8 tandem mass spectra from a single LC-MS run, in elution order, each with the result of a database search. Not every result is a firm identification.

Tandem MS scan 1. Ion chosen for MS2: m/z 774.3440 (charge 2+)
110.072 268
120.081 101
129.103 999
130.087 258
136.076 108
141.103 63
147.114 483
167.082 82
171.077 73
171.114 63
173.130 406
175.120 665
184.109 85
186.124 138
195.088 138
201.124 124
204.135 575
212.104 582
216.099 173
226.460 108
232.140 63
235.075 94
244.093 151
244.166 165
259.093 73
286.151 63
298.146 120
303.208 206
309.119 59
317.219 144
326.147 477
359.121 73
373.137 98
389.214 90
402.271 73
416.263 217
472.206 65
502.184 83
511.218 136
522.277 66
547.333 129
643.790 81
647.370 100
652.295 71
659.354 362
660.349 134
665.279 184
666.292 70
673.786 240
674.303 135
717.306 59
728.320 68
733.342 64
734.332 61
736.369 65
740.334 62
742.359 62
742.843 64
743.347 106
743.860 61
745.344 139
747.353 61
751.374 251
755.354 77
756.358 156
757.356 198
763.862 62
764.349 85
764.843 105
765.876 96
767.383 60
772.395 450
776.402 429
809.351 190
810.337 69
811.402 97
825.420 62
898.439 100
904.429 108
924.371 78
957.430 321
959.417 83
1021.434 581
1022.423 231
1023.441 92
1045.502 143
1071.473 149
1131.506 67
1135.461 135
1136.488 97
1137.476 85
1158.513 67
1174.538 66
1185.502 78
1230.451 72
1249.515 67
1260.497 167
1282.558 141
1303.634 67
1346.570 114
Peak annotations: {"175.120": "y1", "1021.434": "y9", "173.130": "a2", "957.430": "y9-CH4SO", "673.786": "y12++", "809.351": "y7", "665.279": "y12-NH3++", "1071.473": "y10-CH4SO", "511.218": "y9++", "1135.461": "y10", "201.124": "b2", "1346.570": "y12", "764.843": "precursor-H2O++", "389.214": "y3", "924.371": "y8", "1249.515": "y11"}
Rank 1: TVPNNPDGTM(+15.99)DVDR isolated at M+1
How sure: confident
PTMs: oxidation on M10
Molecular formula: C61H99N19O26S
Backbone bonds with an ion: 8 of 13

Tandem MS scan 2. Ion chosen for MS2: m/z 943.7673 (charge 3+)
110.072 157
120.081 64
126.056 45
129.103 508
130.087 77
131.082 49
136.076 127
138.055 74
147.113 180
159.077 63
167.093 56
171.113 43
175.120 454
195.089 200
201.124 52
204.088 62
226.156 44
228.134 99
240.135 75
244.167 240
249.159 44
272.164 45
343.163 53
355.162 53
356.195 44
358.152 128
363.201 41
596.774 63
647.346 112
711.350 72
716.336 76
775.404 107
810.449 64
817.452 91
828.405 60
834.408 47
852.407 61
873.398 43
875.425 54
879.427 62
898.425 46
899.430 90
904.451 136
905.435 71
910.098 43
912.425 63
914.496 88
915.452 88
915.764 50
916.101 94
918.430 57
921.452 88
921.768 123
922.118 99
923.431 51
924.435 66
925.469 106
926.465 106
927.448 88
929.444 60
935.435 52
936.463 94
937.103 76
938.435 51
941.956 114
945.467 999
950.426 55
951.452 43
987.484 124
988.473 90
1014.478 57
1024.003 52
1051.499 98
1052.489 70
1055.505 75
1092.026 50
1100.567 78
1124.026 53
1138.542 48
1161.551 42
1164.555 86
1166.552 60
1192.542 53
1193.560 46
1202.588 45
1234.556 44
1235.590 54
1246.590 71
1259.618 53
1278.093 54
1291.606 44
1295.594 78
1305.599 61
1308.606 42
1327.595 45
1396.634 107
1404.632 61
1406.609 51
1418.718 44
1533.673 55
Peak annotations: {"175.120": "y1", "244.167": "a3", "110.072": "H immonium", "358.152": "int(GYH)", "136.076": "Y immonium", "647.346": "y6", "988.473": "y9-CH4SO", "937.103": "precursor-NH3+++", "716.336": "b7", "905.435": "y8", "159.077": "b2", "879.427": "b16-NH3++", "1404.632": "b13", "918.430": "b9", "1533.673": "b14", "1278.093": "y22++", "131.082": "a2", "272.164": "b3", "1234.556": "y21++", "363.201": "y3"}
Rank 1: SALSGYHTTIEEDEKLM(+15.99)EEGNLSTR isolated at M+3
How sure: leaning

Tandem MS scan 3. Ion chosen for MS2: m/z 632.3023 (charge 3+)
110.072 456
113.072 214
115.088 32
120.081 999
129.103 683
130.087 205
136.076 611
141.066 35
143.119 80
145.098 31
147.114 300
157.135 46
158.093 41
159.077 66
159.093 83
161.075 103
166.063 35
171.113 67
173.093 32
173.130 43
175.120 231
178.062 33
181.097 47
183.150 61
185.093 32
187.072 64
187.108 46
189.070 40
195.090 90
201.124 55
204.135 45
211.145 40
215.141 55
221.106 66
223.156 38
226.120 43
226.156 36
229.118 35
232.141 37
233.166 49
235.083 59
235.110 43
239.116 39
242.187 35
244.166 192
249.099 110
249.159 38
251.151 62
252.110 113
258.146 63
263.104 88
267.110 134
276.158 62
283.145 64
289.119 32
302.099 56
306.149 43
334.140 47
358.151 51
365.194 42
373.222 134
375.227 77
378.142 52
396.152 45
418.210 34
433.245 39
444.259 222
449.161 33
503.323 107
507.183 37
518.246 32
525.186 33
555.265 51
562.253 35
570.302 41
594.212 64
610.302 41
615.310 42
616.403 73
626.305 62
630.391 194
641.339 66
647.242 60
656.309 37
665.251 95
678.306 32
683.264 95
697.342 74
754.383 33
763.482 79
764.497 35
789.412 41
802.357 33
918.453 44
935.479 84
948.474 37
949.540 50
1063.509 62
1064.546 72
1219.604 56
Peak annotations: {"120.081": "F immonium", "129.103": "y1-H2O", "110.072": "H immonium", "147.114": "y1", "130.087": "y1-NH3", "267.110": "b2", "249.099": "b2-H2O", "503.323": "y4", "683.264": "b6", "665.251": "b6-H2O", "263.104": "b4++", "763.482": "y6", "375.227": "y3", "616.403": "y5", "1064.546": "y9", "594.212": "b5-H2O", "258.146": "y2-H2O", "626.305": "precursor-NH3+++", "276.158": "y2", "302.099": "int(DGE)", "378.142": "b3-H2O", "949.540": "y8", "334.140": "int(AFD)", "396.152": "b3", "306.149": "int(SAF)", "239.116": "a2", "507.183": "b4-H2O", "525.186": "b4"}
Rank 1: EHEESAFDGEFIKVEK isolated at M+1
How sure: confident
PTMs: none
Molecular formula: C84H124N20O30
Backbone bonds with an ion: 12 of 15

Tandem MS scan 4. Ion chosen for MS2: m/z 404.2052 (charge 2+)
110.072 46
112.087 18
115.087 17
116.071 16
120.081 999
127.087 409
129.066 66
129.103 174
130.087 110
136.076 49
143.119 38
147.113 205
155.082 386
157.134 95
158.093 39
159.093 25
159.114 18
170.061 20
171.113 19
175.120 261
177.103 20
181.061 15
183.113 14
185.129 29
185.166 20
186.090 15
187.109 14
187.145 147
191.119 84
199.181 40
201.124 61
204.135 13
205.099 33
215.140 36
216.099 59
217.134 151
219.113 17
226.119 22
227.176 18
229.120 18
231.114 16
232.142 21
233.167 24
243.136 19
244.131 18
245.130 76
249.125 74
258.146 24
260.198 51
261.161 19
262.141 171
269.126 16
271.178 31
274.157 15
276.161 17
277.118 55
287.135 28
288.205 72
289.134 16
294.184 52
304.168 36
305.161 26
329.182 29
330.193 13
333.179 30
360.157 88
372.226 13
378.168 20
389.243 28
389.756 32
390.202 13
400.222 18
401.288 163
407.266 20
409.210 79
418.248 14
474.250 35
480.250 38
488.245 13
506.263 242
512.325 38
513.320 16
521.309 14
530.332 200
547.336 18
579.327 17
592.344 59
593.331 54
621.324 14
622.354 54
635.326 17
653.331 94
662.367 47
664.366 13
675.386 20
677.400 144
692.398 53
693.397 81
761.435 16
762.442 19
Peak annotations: {"120.081": "F immonium", "127.087": "a2", "155.082": "b2", "506.263": "y4", "147.113": "y1", "129.103": "y1-H2O", "262.141": "y2", "217.134": "int(PF-CO)", "130.087": "y1-NH3", "653.331": "y5", "360.157": "int(PFD)", "409.210": "y3", "245.130": "int(PF)", "244.131": "y2-H2O", "635.326": "y5-H2O", "274.157": "a3"}
Rank 1: GPFPFDK
How sure: confident
PTMs: none
Molecular formula: C40H54N8O10
Backbone bonds with an ion: 5 of 6

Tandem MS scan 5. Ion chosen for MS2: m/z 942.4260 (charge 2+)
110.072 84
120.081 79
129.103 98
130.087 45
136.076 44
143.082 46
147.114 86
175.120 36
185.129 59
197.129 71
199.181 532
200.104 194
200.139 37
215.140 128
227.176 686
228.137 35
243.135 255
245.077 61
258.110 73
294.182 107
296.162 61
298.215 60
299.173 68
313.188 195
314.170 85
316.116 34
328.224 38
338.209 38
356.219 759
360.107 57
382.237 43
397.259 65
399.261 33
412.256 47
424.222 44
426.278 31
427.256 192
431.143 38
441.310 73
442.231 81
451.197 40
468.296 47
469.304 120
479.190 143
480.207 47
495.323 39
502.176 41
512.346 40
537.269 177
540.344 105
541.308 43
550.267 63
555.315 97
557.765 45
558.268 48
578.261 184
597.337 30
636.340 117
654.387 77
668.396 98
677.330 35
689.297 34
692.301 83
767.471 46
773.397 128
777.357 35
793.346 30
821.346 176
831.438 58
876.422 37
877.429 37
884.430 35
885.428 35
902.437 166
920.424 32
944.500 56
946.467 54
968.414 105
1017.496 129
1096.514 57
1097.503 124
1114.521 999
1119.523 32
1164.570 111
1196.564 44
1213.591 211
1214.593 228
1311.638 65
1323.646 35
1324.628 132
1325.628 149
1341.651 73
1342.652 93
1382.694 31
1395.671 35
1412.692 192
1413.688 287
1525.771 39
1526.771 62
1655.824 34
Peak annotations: {"1017.496": "y9", "1164.570": "y10", "129.103": "y1-H2O", "147.114": "y1", "110.072": "H immonium", "120.081": "F immonium", "258.110": "b3", "397.259": "y3", "1311.638": "y11", "831.438": "y7", "946.467": "y8", "468.296": "y4", "143.082": "b2", "130.087": "y1-NH3", "136.076": "Y immonium", "502.176": "b5", "1382.694": "y12", "597.337": "y5"}
Rank 1: AADEDAFFADYAEAHLK
How sure: fairly confident
PTMs: none
Molecular formula: C85H118N20O29
Backbone bonds with an ion: 12 of 16
Peptide ends: one end was not made by the enzyme

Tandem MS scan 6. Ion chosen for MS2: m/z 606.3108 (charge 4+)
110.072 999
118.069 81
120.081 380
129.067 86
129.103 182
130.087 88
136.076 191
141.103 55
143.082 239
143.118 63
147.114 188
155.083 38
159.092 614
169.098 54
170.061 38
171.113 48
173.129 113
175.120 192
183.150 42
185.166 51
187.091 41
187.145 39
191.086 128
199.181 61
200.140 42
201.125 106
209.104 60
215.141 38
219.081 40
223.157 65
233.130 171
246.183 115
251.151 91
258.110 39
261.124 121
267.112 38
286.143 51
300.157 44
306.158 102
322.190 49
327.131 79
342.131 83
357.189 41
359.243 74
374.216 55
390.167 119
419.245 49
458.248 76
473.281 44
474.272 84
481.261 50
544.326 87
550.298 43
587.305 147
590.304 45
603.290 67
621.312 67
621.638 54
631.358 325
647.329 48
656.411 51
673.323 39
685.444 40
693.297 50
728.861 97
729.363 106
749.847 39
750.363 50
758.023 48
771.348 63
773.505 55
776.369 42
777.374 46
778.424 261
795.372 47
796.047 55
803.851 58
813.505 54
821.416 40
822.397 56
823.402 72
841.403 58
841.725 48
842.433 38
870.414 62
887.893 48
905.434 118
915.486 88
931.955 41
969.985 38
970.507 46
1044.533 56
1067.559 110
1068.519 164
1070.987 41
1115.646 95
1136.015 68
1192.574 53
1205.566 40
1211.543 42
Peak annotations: {"110.072": "H immonium", "175.120": "y1", "136.076": "Y immonium", "1068.519": "y10", "905.434": "y9", "129.067": "b2", "474.272": "y4", "359.243": "y3", "603.290": "y11++", "750.363": "b7", "322.190": "int(ALH)", "777.374": "y7", "300.157": "int(GEL)", "821.416": "b8", "1205.566": "y11", "673.323": "y6-NH3", "258.110": "b3", "969.985": "y18++"}
Rank 1: AGELIHEAVLALHYGASSEDIAR
How sure: fairly confident
PTMs: none
Molecular formula: C106H168N30O35
Backbone bonds with an ion: 12 of 22
Peptide ends: one end was not made by the enzyme

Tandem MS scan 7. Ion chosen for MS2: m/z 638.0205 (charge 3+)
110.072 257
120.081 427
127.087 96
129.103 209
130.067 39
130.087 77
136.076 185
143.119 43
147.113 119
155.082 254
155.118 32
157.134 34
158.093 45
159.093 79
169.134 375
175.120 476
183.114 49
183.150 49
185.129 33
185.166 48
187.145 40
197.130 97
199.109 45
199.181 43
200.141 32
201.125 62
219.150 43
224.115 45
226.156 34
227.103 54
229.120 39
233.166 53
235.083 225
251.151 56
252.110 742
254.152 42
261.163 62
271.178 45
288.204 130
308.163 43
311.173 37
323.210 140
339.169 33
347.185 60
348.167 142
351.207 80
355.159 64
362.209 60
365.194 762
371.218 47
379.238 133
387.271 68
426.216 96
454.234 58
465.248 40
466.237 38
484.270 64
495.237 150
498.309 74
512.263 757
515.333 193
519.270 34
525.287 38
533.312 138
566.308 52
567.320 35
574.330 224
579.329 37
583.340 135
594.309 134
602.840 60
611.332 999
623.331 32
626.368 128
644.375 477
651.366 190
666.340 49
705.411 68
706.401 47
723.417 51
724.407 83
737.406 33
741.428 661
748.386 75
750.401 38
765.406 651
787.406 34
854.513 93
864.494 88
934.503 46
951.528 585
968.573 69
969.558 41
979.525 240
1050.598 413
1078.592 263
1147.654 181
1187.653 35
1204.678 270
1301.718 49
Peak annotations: {"611.332": "b5", "365.194": "b3", "512.263": "b4", "252.110": "b2", "741.428": "y6", "765.406": "b7", "951.528": "y8", "644.375": "y5", "175.120": "y1", "120.081": "F immonium", "1050.598": "y9", "169.134": "int(VP-CO)", "1204.678": "y11", "110.072": "H immonium", "155.082": "int(PG)", "235.083": "b2-NH3", "574.330": "y10++", "515.333": "y4", "651.366": "y12++", "1147.654": "y10", "495.237": "b4-NH3", "348.167": "b3-NH3", "583.340": "a5", "594.309": "b5-NH3", "288.204": "y2", "626.368": "y5-H2O", "197.130": "int(VP)", "127.087": "int(PG-CO)", "854.513": "y7", "724.407": "y6-NH3", "351.207": "int(VPGP)", "748.386": "b7-NH3", "498.309": "y4-NH3", "387.271": "y3", "484.270": "a4", "261.163": "int(LF)", "347.185": "b3-H2O", "362.209": "y6-H2O++", "602.840": "y11++", "454.234": "int(PEQV)", "251.151": "int(HL)", "227.103": "int(PE)", "233.166": "int(LF-CO)", "723.417": "y6-H2O", "1301.718": "y12", "371.218": "y6++", "934.503": "y8-NH3", "199.109": "int(PE-CO)", "158.093": "y1-NH3", "271.178": "y2-NH3", "224.115": "a2", "308.163": "int(N(-17.03)IP)", "254.152": "int(VPG)", "1187.653": "y11-NH3"}
Rank 1: NHLFVPGPVN(-17.03)IPEQVLR
How sure: leaning

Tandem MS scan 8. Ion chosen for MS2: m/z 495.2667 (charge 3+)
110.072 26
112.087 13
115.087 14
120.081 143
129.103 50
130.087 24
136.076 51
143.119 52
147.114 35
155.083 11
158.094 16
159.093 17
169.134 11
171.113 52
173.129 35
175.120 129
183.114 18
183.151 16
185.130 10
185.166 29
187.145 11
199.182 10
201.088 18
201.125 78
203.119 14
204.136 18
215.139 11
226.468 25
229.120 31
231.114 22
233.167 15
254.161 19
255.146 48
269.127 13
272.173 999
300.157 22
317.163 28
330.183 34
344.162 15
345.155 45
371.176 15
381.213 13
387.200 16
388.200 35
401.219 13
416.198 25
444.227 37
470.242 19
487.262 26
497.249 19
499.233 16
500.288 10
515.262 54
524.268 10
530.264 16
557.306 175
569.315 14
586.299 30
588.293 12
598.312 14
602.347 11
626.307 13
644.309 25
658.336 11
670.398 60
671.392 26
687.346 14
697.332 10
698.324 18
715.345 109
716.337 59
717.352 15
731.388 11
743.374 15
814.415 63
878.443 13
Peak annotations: {"272.173": "y2", "557.306": "y5", "120.081": "F immonium", "175.120": "y1", "715.345": "b7", "201.125": "int(EV-CO)", "814.415": "b8", "670.398": "y6", "515.262": "b5", "171.113": "int(VA)", "143.119": "int(VA-CO)", "255.146": "y2-NH3", "345.155": "int(NT(-18.01)F)", "444.227": "int(NT(-18.01)FV)", "388.200": "a4", "330.183": "int(T(-18.01)FV)", "229.120": "int(EV)", "586.299": "b6", "416.198": "b4", "300.157": "int(VAE)", "231.114": "int(T(-18.01)F)", "254.161": "y2-H2O", "497.249": "b5-H2O", "201.088": "int(AE)", "698.324": "b7-NH3", "158.094": "a2", "387.200": "y3", "687.346": "a7", "203.119": "int(T(-18.01)F-CO)", "401.219": "int(T(-18.01)FVA)", "112.087": "R-NH3 immonium", "269.127": "b3", "500.288": "y4", "697.332": "b7-H2O"}
Rank 1: ANT(-18.01)FVAEVLGLDPR
How sure: leaning

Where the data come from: Proteins were digested with trypsin. Ion dissociation was performed by HCD.